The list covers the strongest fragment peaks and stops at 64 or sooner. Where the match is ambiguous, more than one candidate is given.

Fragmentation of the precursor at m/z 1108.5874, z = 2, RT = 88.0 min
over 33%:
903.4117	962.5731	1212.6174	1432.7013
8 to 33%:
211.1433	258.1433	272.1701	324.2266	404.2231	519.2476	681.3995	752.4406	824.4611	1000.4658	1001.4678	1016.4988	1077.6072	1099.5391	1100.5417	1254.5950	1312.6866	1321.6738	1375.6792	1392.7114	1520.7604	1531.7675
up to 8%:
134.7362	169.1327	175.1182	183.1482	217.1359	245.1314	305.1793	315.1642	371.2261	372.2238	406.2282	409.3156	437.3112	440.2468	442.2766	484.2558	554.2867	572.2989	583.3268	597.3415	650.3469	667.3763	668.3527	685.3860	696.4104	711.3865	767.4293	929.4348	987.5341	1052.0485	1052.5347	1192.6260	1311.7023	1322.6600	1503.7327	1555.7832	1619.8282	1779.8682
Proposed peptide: IPLLC[Carbamidomethyl]VQAEDDPIAPAAGIPR
Confidence: confident, 99%
PTMs: carbamidomethylation on C5
Formula: C98H162N26O30S
Calculated mass: 2215.1671 Da
Precursor mass error: -3.1 ppm
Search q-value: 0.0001
Precursor neutral mass: 2215.160 Da
Assignments:
* 175.1182 = y1
* 272.1701 = y2
* 442.2766 = y4
* 681.3995 = y7
* 752.4406 = y8
* 962.5731 = y10
* 1077.6072 = y11
* 1192.6260 = y12
* 1321.6738 = y13
* 1392.7114 = y14
* 1520.7604 = y15
* 1619.8282 = y16
* 1779.8682 = y17
* 1052.0485 = y20++
* 211.1433 = b2
* 324.2266 = b3
* 437.3112 = b4
* 597.3415 = b5
* 696.4104 = b6
* 824.4611 = b7
* 1254.5950 = b11
* 1375.6792 = y14-NH3
* 1503.7327 = y15-NH3
* 183.1482 = a2
* 409.3156 = a4
* 484.2558 = internal PLLC[Carbamidomethyl]
* 583.3268 = internal PLLC[Carbamidomethyl]V
* 711.3865 = internal PLLC[Carbamidomethyl]VQ
Probably co-isolated: LMEEGTNEVIVADNFFTGTK, charge 2, m/z 1108.03; its peaks: b2 245.1314, y3 305.1793, y4 406.2282, y8 929.4348, y9 1000.4658, y10 1099.5391, y11 1212.6174

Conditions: The sample comes from Marchantia polymorpha. Sample conditions: run type: fraction series; material: thallus with rhizoids; pooled conditions: Tak-1, Tak-2, Mpfer-1, Mpmri-1; extract: strong cation exchange fractionation; fraction: SCX fraction 6. Digestion protease: trypsin. How were the spectra acquired? On Q Exactive Plus, using HCD.